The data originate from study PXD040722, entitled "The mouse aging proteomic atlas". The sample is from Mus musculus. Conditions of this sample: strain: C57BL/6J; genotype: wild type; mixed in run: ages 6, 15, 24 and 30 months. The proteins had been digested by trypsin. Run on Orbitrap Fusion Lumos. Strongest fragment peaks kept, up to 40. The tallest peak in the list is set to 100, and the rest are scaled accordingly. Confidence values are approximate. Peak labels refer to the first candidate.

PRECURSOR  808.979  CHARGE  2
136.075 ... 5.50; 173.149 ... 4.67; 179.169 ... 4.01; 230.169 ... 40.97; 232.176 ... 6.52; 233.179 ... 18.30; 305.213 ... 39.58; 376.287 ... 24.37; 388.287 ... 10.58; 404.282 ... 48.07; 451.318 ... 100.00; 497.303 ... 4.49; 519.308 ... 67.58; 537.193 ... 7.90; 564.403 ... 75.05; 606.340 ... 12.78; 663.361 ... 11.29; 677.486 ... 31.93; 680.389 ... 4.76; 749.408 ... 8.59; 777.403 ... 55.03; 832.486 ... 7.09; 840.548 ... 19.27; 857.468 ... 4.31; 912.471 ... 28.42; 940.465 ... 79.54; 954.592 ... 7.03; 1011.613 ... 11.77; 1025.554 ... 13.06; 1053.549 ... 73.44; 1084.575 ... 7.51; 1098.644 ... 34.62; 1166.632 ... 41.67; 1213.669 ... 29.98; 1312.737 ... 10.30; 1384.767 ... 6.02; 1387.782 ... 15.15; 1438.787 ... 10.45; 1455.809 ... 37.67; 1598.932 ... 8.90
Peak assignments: 136.075 [Y immonium] | 305.213 [whole tag] | 376.287 [a1] | 404.282 [b1] | 451.318 [y1] | 519.308 [b2] | 564.403 [y2] | 606.340 [b3] | 663.361 [b4] | 677.486 [y3] | 749.408 [a5] | 777.403 [b5] | 840.548 [y4] | 912.471 [a6] | 940.465 [b6] | 954.592 [y5] | 1011.613 [y6] | 1025.554 [a7] | 1053.549 [b7] | 1098.644 [y7] | 1166.632 [b8] | 1213.669 [y8]
Possible sequences:
* [+304.2071]-VDSGNYILK[+304.2071], probability 99%
Modifications: a TMTpro tag on the N-terminus and a TMTpro tag on K9
Intensity explained: 80%
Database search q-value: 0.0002